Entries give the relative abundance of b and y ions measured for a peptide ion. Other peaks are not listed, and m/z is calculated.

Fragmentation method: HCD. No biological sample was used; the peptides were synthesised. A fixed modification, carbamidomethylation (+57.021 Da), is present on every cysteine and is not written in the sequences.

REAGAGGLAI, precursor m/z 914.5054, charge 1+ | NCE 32
286.15 71 b2
357.19 37 b3
414.21 27 b4
485.25 43 b5
542.27 31 b6
599.29 25 b7
712.37 38 b8
758.40 25 y9
783.41 100 b9

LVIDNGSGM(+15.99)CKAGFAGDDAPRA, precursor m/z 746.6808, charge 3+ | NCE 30
213.16 100 b2
326.24 7 b3
343.21 14 y3
414.25 42 y4
441.27 5 b4
460.22 1 y9++
529.27 24 y5
555.31 1 b5
588.29 2 y12++
612.34 2 b6
644.30 8 y6
668.31 5 y13++
701.32 36 y7
741.83 3 y14++
770.34 14 y15++
772.36 29 y8
813.85 11 y16++
842.36 26 y17++
899.39 33 y18++
919.43 6 y9
956.90 55 y19++
976.45 24 y10
1013.44 66 y20++
1047.49 17 y11
1062.98 5 y21++
1063.45 6 b10
1175.58 3 y12
1335.61 3 y13

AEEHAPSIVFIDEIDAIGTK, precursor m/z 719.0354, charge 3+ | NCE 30
147.11 11 y1
201.09 3 b2
248.16 5 y2
305.18 30 y3
418.27 10 y4
467.19 3 b4
467.74 4 b9++
489.30 14 y5
537.79 4 y10++
538.23 3 b5
541.27 8 b10++
604.33 35 y6
655.32 6 b12++
717.41 29 y7
835.39 8 b8
846.46 27 y8
934.46 52 b9
961.48 100 y9
1074.57 30 y10
1081.53 55 b10
1221.64 9 y11

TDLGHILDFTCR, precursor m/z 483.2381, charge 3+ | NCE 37
175.12 21 y1
217.08 26 b2
218.60 1 y3++
262.63 2 b5++
330.17 1 b3
335.15 16 y2
436.20 31 y3
524.25 15 b5
531.26 13 y8++
559.77 5 y9++
583.27 82 y4
616.32 3 y10++
637.33 4 b6
673.83 3 y11++
698.29 55 y5
750.41 1 b7
811.38 100 y6
865.44 2 b8
924.46 60 y7
1061.52 3 y8
1118.54 4 y9

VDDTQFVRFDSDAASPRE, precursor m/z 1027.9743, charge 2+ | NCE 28
401.21 8 y3
431.18 1 b4
488.25 5 y4
630.32 68 y6
675.33 1 y12++
706.30 2 b6
745.35 2 y7
748.86 3 y13++
805.37 2 b7
812.89 3 y14++
832.38 36 y8
863.41 100 y15++
920.93 100 y16++
947.41 5 y9
954.45 12 b17++
961.47 2 b8
978.44 2 y17++
1094.47 7 y10
1108.54 3 b9
1223.57 26 b10
1425.63 39 b12
1496.67 3 b13
1567.70 3 b14
1654.73 5 b15

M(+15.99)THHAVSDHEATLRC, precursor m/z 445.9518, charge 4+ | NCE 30
179.05 10 y1
262.11 6 b4++
297.63 4 b5++
299.13 4 b8+++
310.66 1 y5++
335.15 22 y2
344.82 7 b9+++
347.16 3 b6++
386.15 11 b3
387.83 11 b10+++
390.68 2 b7++
411.51 3 b11+++
420.20 4 y11+++
443.71 28 y7++
448.19 9 b8++
448.23 22 y3
465.89 17 y12+++
501.23 9 y8++
511.57 36 y13+++
516.72 12 b9++
523.21 7 b4
534.92 2 b14+++
544.74 58 y9++
545.25 39 y14+++
549.28 84 y4
581.24 2 b10++
594.28 30 y10++
620.32 100 y5
629.80 30 y11++
693.31 2 b6
698.33 24 y12++
749.36 42 y6
886.42 4 y7
895.37 8 b8
1001.45 2 y8
1088.48 2 y9

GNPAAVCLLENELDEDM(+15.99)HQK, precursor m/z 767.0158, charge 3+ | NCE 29
147.11 6 y1
172.07 50 b2
269.12 25 b3
275.17 16 y2
340.16 23 b4
402.17 6 y6++
411.20 18 b5
412.23 19 y3
459.68 9 y7++
510.27 10 b6
559.27 25 y4
637.77 24 y10++
674.29 21 y5
702.29 18 y11++
758.83 24 y12++
803.34 33 y6
815.37 26 y13++
895.39 100 y14++
918.36 81 y7
944.92 71 y15++
980.44 65 y16++
1015.96 26 y17++
1031.45 47 y8
1064.49 50 y18++
1160.49 15 y9
1274.53 38 y10
1403.57 34 y11
1516.66 15 y12